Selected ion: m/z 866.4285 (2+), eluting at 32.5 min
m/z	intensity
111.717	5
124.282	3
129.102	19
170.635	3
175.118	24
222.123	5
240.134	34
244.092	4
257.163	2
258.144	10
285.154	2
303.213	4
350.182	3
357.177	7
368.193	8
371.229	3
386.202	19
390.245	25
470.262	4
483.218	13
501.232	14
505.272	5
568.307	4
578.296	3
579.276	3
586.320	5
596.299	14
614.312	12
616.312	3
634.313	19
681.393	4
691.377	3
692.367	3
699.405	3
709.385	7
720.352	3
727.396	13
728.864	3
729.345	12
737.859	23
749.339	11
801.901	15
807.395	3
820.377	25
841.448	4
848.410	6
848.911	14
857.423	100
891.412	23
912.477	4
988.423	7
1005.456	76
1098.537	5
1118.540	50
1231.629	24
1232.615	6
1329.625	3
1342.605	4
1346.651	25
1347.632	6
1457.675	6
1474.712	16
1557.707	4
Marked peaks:
y1	175.12
b2-H2O	240.13
internal-QD	244.09
b2	258.14
y2	303.21
internal-QDL	357.18
b3-H2O	368.19
b3	386.20
y3	390.25
internal-QDLI	470.26
b4-H2O	483.22
b4	501.23
y4	505.27
a5	586.32
b5-H2O	596.30
b5	614.31
y11^2+	616.31
y5	634.31
a6	699.41
b6-H2O	709.39
b6	727.40
y13-NH3^2+	729.35
y13^2+	737.86
y6	749.34
y14^2+	801.90
y7	820.38
precursor-H2O^2+	857.42
y8	891.41
b8	912.48
y9-NH3	988.42
y9	1005.46
b10	1098.54
y10	1118.54
y11	1231.63
y12-NH3	1329.63
b12	1342.61
y12	1346.65
y13-NH3	1457.68
y13	1474.71
Possible sequences: {"EKQDLINAADEDSKR": "99%"}
Modifications: none | Molecular formula: C70H118N22O29 | Precursor mass error: -0.6 ppm | Matched intensity: 85% | Backbone bonds with an ion: 14 of 14 | Protein match: ATP synthase subunit b, chloroplastic (atpF, P06291) | Residues: 106-120 | Protein's organism: Marchantia polymorpha | Precursor neutral mass: 1730.842 Da

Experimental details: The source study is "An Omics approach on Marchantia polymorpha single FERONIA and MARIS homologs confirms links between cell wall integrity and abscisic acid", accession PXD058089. Material from Marchantia polymorpha was analysed. Sample details: run type: fraction series; material: thallus with rhizoids; pooled conditions: Tak-1, Tak-2, Mpfer-1, Mpmri-1; extract: strong cation exchange fractionation; fraction: SCX fraction 7. The digestion used trypsin. The mass spectrometer used was Q Exactive Plus, with HCD as the fragmentation method.